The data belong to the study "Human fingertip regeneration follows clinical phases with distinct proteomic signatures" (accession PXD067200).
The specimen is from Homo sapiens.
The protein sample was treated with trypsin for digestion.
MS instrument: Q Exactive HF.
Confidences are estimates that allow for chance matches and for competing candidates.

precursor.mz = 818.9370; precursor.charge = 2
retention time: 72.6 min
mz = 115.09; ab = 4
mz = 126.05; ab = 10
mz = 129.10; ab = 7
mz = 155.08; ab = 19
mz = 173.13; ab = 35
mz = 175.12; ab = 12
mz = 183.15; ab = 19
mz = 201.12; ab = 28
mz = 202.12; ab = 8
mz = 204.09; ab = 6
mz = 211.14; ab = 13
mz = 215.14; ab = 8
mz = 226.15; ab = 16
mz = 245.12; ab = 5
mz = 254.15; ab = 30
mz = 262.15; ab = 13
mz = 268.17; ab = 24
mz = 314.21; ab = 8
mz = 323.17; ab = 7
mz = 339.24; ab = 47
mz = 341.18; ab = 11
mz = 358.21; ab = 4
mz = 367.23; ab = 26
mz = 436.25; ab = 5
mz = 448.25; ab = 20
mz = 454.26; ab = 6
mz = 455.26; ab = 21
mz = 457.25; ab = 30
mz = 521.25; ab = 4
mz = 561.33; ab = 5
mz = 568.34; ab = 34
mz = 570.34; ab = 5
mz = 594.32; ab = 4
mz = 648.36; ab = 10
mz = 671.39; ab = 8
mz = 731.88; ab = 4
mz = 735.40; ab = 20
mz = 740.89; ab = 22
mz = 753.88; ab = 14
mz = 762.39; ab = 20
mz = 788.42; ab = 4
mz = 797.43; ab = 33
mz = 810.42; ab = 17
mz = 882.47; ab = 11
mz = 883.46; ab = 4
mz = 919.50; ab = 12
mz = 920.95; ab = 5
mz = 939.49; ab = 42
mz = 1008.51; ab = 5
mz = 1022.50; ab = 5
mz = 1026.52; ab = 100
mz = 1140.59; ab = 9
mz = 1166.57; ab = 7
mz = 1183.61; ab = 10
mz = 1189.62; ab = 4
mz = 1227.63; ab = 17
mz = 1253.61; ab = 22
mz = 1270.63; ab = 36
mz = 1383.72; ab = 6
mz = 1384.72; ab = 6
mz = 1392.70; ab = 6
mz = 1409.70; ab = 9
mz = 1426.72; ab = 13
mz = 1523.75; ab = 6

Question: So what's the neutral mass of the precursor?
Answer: Evaluating 2 × (m/z − 1.00728) gives 1635.859 Da.

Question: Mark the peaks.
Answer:
175.12 y1
262.15 y2
448.25 y4
561.33 y5
648.36 y6
735.40 y7
882.47 y8
939.49 y9
1026.52 y10
1183.61 y11
1270.63 y12
1426.72 y14
762.39 y15^2+
211.14 b2
268.17 b3
367.23 b4
454.26 b5
1189.62 b12
731.88 b15^2+
245.12 y2-NH3
1008.51 y10-H2O
1166.57 y11-NH3
1253.61 y12-NH3
1409.70 y14-NH3
753.88 y15-NH3^2+
436.25 b5-H2O
183.15 a2
339.24 a4
810.42 p-NH3^2+
155.08 internal-PG
173.13 internal-SI-CO
201.12 internal-SI
254.15 internal-PGV
341.18 internal-PGVS

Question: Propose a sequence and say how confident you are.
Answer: LPGVSR[+0.9840]SGFSSISVSR
ID confidence: 90%

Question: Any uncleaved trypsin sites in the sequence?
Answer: None.